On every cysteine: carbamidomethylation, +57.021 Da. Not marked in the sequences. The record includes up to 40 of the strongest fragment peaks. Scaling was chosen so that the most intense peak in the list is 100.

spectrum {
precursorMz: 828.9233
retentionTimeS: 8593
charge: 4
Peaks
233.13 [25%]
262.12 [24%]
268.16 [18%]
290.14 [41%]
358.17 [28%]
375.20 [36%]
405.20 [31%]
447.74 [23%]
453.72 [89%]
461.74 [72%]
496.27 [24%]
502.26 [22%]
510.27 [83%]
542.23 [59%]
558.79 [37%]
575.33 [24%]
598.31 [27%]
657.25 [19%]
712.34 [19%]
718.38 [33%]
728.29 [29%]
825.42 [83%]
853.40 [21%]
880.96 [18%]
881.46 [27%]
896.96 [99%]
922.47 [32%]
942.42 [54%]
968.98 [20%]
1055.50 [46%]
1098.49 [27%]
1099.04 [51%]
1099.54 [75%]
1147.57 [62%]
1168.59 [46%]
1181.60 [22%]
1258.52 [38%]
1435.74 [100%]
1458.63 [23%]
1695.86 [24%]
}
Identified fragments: 1435.74: y13, 896.96: y16^2, 510.27: b9^2, 825.42: b7, 1099.54: b10-NH3, 461.74: b8^2, 1147.57: y21^2, 542.23: y4, 942.42: y8, 1099.04: y20^2, 1055.50: y9, 1168.59: y10, 290.14: y2, 558.79: b10^2, 718.38: y13^2, 922.47: b8, 728.29: y6, 358.17: int PPY, 598.31: y16^3, 575.33: int PLHNL, 1695.86: y15, 968.98: y18^2, 712.34: b6, 657.25: y5, 268.16: int PAV
Peptide: YSPLHNLPPPPYSGPPYPAVLLLTADHDDR
Chance of being right: 99%
Could also be: none found
PTMs: none; Molecular formula: C154H226N38O44; Matched intensity: 72%; Protein match: Prolyl endopeptidase (LOC115579481, A0A671VTG7); Observed mass: 3311.664 Da; Residues the ladder does not order: Y1-N6, P11-Y12, S13-G14, P16-Y17, P18-V20, L23-T24, H27-D28, D29-R30

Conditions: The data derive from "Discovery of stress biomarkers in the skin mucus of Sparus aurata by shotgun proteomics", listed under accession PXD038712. The origin of the sample is Sparus aurata. Experimental condition: material: skin mucus; treatment: hypoxia. Protease for the digest: trypsin. Spectrometer: Q Exactive.